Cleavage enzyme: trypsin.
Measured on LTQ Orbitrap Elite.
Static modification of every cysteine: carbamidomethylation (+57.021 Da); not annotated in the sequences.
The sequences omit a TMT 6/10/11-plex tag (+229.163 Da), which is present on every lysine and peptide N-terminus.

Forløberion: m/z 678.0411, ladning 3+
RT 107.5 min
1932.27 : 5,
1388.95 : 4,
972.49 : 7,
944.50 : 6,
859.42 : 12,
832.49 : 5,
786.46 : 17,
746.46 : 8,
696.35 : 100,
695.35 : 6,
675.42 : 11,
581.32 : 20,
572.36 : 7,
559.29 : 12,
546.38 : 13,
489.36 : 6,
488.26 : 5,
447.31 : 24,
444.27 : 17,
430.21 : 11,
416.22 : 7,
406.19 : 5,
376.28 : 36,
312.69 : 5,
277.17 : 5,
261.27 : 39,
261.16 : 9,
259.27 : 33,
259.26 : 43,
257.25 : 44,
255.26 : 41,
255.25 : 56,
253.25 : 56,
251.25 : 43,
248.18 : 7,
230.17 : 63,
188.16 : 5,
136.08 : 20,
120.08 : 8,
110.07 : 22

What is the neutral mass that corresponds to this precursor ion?
A neutral mass of 2031.101 Da follows from (m/z − 1.00728) × 3.

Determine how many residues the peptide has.
14 residues long.

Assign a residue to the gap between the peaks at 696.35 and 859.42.
Gap 163.07: tyrosine (Y), residue mass 163.06.

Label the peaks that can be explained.
376.28 = y1 | 447.31 = y2 | 546.38 = y3 | 675.42 = y4 | 746.46 = y5 | 444.27 = b2 | 581.32 = b3 | 696.35 = b4 | 859.42 = b5 | 430.21 = b5++ | 972.49 = b6 | 944.50 = a6 | 110.07 = Imm-H | 136.08 = Imm-Y | 230.17 = whole tag

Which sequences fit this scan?
VDHDYILNSAEVAK, 99%

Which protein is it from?
Protein HTATIP2 (MGAL_10B054759, A0A8B6GB52), residues 96 to 109.

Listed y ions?
y1, y2, y3, y4 and y5.

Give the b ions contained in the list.
b2, b3, b4, b5 and b6.